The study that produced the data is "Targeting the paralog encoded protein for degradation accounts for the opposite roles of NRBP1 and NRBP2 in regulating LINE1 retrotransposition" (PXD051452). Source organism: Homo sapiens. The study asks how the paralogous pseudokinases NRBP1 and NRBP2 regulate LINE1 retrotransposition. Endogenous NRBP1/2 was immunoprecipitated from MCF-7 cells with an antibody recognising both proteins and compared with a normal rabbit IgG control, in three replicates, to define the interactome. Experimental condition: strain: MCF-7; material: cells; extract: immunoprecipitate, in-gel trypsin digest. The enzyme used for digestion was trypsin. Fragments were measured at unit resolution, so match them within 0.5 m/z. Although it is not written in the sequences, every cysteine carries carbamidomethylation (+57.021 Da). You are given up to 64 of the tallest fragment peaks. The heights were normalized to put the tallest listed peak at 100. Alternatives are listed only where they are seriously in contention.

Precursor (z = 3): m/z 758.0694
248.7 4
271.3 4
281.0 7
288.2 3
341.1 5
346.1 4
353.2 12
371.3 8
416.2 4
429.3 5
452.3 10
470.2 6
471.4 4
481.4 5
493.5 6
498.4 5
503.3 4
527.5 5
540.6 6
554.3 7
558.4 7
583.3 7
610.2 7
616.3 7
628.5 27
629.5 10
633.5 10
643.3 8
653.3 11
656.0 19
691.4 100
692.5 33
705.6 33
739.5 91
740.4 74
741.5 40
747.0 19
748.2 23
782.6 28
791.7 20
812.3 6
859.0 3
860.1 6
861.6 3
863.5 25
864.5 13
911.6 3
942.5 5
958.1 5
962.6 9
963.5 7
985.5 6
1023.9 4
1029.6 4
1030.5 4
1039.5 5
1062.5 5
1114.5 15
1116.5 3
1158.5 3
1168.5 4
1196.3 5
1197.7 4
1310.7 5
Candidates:
- LTTDRAPTEEPVVTAPPAAHAK [very likely]
Modifications: none
Formula: C99H162N28O33
Bonds covered: 7 of 21
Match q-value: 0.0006
Protein match: Angiomotin-like protein 2 (AMOTL2, Q9Y2J4)
Organism: Homo sapiens
Order not shown by the fragments: L1-T2, D4-E9, P11-V12, T14-A15, P16-K22
Peaks accounted for:
288.2 → a3
653.3 → y19³⁺
656.0 → b12²⁺
691.4 → y7
692.5 → y7 isotope
705.6 → b13²⁺
747.0 → b14-H2O²⁺
782.6 → b15-H2O²⁺
791.7 → b15²⁺
863.5 → y9
864.5 → y9 isotope
962.6 → y10
985.5 → b9
1029.6 → y20²⁺
1114.5 → b10
1158.5 → y12
1310.7 → b12